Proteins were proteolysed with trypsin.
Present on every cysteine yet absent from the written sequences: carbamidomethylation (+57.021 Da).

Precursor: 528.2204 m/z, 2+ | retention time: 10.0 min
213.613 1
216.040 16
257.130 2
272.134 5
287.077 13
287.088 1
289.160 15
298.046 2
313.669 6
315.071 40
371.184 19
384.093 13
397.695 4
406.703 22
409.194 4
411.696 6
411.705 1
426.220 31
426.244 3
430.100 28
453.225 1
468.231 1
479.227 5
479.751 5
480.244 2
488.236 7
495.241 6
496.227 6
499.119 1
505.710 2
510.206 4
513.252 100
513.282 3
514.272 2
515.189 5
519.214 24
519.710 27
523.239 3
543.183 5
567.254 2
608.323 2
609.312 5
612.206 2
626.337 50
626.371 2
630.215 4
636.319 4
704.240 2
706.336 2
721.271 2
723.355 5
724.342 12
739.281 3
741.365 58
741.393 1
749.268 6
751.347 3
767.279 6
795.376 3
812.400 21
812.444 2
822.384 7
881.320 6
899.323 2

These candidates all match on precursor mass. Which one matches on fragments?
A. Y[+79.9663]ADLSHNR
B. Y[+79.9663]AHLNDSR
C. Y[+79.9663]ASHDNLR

Choice A, Y[+79.9663]ADLSHNR. Matched b and y ion counts: 16 for A, 6 for B and 6 for C.

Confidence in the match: secure
Explained peaks:
mz,ion
216.040,a1
257.130,y4²⁺
272.134,y2-NH3
287.077,a2
289.160,y2
313.669,y5²⁺
315.071,b2
371.184,y6²⁺
397.695,y7-H2O²⁺
406.703,y7²⁺
409.194,y3-NH3
426.220,y3
430.100,b3
479.227,precursor-H3PO4²⁺
495.241,y4-H2O
496.227,y4-NH3
513.252,y4
515.189,a4
519.214,precursor-H2O²⁺
519.710,precursor-NH3²⁺
543.183,b4
608.323,y5-H2O
609.312,y5-NH3
612.206,b5-H2O
626.337,y5
630.215,b5
723.355,y6-H2O
724.342,y6-NH3
739.281,a6
741.365,y6
749.268,b6-H2O
767.279,b6
795.376,y7-NH3
812.400,y7
881.320,b7